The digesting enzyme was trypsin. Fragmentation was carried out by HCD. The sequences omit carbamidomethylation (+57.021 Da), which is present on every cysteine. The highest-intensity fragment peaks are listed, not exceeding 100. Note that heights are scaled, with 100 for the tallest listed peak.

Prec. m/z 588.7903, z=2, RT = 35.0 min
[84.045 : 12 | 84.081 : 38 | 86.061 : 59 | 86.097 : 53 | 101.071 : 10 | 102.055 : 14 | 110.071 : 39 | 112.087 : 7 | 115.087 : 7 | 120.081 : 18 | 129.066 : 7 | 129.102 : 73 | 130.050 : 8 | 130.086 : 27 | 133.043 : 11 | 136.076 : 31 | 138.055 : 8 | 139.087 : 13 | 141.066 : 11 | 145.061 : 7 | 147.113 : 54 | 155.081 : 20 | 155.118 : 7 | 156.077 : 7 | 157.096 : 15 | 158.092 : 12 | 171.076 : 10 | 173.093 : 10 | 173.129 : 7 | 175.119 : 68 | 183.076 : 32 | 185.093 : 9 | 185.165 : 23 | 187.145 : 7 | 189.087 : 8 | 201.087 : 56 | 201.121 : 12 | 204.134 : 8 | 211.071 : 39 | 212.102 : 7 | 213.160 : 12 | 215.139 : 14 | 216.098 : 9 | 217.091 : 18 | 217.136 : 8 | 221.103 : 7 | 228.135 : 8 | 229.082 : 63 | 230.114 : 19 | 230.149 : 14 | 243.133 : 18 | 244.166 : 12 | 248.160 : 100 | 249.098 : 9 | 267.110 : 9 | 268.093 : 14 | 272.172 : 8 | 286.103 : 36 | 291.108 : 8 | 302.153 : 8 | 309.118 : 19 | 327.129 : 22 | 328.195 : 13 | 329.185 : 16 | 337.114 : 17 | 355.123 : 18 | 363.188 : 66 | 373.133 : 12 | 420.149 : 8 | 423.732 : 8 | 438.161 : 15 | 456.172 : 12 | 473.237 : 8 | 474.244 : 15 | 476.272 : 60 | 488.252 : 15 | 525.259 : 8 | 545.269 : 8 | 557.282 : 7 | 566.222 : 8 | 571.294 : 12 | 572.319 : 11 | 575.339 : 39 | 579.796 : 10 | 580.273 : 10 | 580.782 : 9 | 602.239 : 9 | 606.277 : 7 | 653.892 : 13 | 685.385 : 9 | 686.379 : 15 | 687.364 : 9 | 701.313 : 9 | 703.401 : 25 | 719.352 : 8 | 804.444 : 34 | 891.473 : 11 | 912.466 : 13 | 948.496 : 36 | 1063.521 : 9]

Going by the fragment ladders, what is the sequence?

At charge 2+, a precursor m/z of 588.7903 gives a neutral mass of 1175.566 Da.

Series: y; read from: C-terminus; start: water plus a proton (19.018):
y1 147.113: +128.095 = K
y2 248.160: +101.047 = T
y3 363.188: +115.028 = D
y4 476.272: +113.084 = L/I
y5 575.339: +99.067 = V
y6 703.401: +128.062 = Q
y7 804.444: +101.043 = T
y8 891.473: +87.029 = S
y9 948.496: +57.023 = G
y10 1063.521: +115.025 = D
End of the y ladder to MH+: 113.05 = A with the terminal +42.01

b series, N-terminal end first, starting from the mass of a proton (1.007):
b2 229.082: +228.075 = a gap, perhaps M + P, or N + N
b3 286.103: +57.021 = G
b4 373.133: +87.030 = S
b6 602.239: +229.106 = a gap, perhaps Q + T
b7 701.313: +99.074 = V

Match: [Acetyl]-ADGSTQVIDTK, calculated mass 1175.567 Da. Caveat: nothing in these steps tells L from I.

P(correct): 90%
Matched peaks:
147.113,y1+
248.160,y2+
363.188,y3+
476.272,y4+
575.339,y5+
703.401,y6+
804.444,y7+
891.473,y8+
948.496,y9+
1063.521,y10+
229.082,b2+
286.103,b3+
373.133,b4+
602.239,b6+
701.313,b7+
129.102,y1-H2O+
130.086,y1-NH3+
230.149,y2-H2O+
685.385,y6-H2O+
686.379,y6-NH3+
211.071,b2-H2O+
268.093,b3-H2O+
355.123,b4-H2O+
456.172,b5-H2O+
86.061,a1+
201.087,a2+
580.273,precursor-NH3++
145.061,GS internal
171.076,ST-H2O internal
185.165,VI-CO internal
189.087,ST internal
212.102,TQ-H2O internal
213.160,VI internal
228.135,QV internal
230.114,TQ internal
84.045,Imm-Q-NH3
84.081,Imm-K-NH3
86.097,Imm-L/I
101.071,Imm-Q